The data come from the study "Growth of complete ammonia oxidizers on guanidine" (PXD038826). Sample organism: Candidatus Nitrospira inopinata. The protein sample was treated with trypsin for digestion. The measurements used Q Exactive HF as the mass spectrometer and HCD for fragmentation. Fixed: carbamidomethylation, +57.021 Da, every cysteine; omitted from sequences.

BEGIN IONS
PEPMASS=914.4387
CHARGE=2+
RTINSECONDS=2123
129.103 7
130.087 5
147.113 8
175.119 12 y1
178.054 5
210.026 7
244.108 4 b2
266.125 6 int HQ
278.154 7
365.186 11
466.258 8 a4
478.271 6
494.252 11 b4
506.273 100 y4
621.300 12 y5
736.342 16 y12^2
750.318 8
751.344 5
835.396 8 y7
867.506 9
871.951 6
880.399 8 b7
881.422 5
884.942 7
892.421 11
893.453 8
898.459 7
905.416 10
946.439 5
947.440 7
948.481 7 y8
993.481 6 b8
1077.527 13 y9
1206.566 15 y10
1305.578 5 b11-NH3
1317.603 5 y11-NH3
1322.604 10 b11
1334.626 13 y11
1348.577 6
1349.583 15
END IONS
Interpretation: WGLHQEEIVDDPAYR (confident, 99%)
PTMs: none
Molecular formula: C82H118N22O26
Calculated mass: 1826.8588 Da
Precursor mass error: +2.2 ppm
Intensity explained: 61%
Protein match: Haem-binding uptake Tiki superfamily ChaN domain-containing protein (NITINOP_0884, A0A0S4KN31)
Location: 197-211
Organism: Candidatus Nitrospira
Neutral mass: 1826.863 Da
Residues the ladder does not order: W1-G2, V9-D10, P12-Y14